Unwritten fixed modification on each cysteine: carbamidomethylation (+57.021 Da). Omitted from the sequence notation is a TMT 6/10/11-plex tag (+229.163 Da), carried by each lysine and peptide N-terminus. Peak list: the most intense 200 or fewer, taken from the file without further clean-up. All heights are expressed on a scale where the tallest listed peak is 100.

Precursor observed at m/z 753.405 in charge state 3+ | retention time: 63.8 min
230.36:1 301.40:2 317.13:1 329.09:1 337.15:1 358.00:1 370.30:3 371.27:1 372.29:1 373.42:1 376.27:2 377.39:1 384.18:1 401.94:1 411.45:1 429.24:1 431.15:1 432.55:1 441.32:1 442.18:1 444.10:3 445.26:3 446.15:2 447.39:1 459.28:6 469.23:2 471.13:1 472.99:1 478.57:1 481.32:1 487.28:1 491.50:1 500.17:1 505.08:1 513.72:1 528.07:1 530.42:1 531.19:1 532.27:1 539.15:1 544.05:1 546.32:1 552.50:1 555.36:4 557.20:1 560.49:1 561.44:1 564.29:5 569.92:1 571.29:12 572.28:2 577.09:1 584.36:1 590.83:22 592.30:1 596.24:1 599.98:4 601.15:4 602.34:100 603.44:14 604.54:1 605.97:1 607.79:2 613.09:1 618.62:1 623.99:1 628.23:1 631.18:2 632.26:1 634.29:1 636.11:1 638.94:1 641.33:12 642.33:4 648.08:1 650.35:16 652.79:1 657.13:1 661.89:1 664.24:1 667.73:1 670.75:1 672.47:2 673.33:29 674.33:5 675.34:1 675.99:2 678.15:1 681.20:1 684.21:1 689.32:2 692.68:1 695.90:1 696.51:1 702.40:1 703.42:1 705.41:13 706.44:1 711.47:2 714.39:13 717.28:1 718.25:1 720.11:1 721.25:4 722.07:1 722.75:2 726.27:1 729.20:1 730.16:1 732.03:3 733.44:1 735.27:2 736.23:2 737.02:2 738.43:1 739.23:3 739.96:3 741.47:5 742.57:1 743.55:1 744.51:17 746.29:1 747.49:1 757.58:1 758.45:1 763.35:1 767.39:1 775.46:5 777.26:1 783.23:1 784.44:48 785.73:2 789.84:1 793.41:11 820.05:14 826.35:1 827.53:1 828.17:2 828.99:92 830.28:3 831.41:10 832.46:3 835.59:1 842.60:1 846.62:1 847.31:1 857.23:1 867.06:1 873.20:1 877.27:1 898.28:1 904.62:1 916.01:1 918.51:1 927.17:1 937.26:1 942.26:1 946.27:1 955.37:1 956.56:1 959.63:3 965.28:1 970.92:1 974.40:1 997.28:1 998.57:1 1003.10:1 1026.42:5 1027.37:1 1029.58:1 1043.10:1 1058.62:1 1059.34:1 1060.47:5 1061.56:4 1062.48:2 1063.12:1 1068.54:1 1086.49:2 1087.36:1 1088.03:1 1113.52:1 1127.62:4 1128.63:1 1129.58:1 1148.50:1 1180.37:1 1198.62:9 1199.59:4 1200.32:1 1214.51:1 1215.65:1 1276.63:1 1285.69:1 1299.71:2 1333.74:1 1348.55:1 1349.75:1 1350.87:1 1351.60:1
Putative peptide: AAGAAPASEATATQSAAPEK (0.99)
Modified residues: only the fixed ones
Theoretical neutral mass: 2257.1956 Da
Explained intensity: 73%
Cleavages seen: 11 of 19
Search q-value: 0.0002
Protein match: Uncharacterized protein (PAPYR_2283, A0ABQ8UU39)
Assigned peaks: 376.27 is y1, 377.39 is y1 M+1, 555.36 is b11-H2O++, 564.29 is b11++, 571.29 is b5, 572.28 is b5 M+1, 590.83 is b12-H2O++, 599.98 is b12++, 602.34 is y3, 603.44 is y3 M+1, 641.33 is b13-H2O++, 650.35 is b6-H2O or b13++, 673.33 is y4, 674.33 is y4 M+1, 705.41 is b14-H2O++, 711.47 is a7, 714.39 is b14++, 739.23 is b7, 744.51 is y5, 784.44 is b16-H2O++, 793.41 is b16++, 820.05 is b17-H2O++, 828.99 is b17++, 831.41 is y6, 832.46 is y6 M+1, 1026.42 is b10, 1027.37 is b10 M+1, 1060.47 is y8, 1061.56 is y8 M+1, 1127.62 is b11, 1128.63 is b11 M+1, 1198.62 is b12, 1199.59 is b12 M+1, 1299.71 is b13

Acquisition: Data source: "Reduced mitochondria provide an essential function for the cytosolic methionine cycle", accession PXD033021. Species of origin: Paratrimastix pyriformis. Enzyme used for proteolysis: trypsin. These are CID spectra acquired on Orbitrap Fusion. MS2 resolution: low (0.5 m/z tolerance).